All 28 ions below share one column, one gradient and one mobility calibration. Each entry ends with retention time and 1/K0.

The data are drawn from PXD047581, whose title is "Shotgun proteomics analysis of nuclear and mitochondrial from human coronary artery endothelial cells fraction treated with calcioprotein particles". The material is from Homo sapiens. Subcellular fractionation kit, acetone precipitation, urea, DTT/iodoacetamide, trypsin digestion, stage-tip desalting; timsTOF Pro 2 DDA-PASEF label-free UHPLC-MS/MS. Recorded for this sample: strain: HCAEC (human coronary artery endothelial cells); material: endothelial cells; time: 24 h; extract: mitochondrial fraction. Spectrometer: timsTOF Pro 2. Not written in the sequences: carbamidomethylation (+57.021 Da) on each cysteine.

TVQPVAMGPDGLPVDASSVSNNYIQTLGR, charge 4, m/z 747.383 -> 1/K0 0.954, RT 36.4 min
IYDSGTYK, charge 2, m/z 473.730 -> 1/K0 0.794, RT 9.3 min
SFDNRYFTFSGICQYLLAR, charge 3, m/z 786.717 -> 1/K0 0.910, RT 49.4 min
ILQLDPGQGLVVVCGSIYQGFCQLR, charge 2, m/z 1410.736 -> 1/K0 1.390, RT 51.6 min
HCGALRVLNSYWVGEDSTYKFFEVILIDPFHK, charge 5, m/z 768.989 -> 1/K0 1.004, RT 51.8 min
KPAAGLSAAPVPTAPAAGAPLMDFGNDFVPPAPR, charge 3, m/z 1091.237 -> 1/K0 1.080, RT 47.2 min
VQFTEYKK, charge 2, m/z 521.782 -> 1/K0 0.843, RT 9.6 min
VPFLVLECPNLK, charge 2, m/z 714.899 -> 1/K0 1.002, RT 43.7 min
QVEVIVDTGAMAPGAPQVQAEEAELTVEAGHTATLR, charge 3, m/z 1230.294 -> 1/K0 1.185, RT 44.8 min
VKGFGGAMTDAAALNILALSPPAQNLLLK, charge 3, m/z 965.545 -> 1/K0 1.043, RT 51.6 min
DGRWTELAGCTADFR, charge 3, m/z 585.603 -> 1/K0 0.807, RT 30.3 min
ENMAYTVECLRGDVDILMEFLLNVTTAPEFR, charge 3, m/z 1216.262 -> 1/K0 1.162, RT 54.7 min
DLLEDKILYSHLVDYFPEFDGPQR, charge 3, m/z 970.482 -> 1/K0 1.036, RT 50.8 min
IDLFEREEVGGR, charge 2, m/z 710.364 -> 1/K0 0.967, RT 23.8 min
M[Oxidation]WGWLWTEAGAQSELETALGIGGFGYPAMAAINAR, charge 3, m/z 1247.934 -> 1/K0 1.186, RT 54.3 min
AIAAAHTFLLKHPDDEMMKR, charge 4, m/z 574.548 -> 1/K0 0.851, RT 20.9 min
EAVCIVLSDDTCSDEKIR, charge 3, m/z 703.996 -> 1/K0 0.917, RT 26.8 min
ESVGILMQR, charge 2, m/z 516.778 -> 1/K0 0.843, RT 22.7 min
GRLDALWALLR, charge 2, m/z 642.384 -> 1/K0 0.938, RT 46.9 min
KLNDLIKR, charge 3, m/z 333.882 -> 1/K0 0.696, RT 10.1 min
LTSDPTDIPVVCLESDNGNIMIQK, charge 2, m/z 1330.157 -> 1/K0 1.320, RT 44.4 min
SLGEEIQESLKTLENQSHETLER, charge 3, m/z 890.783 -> 1/K0 1.065, RT 44.4 min
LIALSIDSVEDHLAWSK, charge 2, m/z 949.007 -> 1/K0 1.190, RT 44.9 min
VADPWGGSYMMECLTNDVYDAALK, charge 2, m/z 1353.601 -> 1/K0 1.351, RT 52.1 min
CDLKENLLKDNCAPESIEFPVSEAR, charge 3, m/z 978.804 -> 1/K0 1.017, RT 36.0 min
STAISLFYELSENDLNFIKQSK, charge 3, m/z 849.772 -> 1/K0 1.064, RT 51.5 min
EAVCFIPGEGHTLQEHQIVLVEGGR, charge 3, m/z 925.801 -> 1/K0 1.025, RT 35.7 min
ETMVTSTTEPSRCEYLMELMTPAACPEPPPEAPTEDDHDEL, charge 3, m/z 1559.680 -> 1/K0 1.241, RT 46.2 min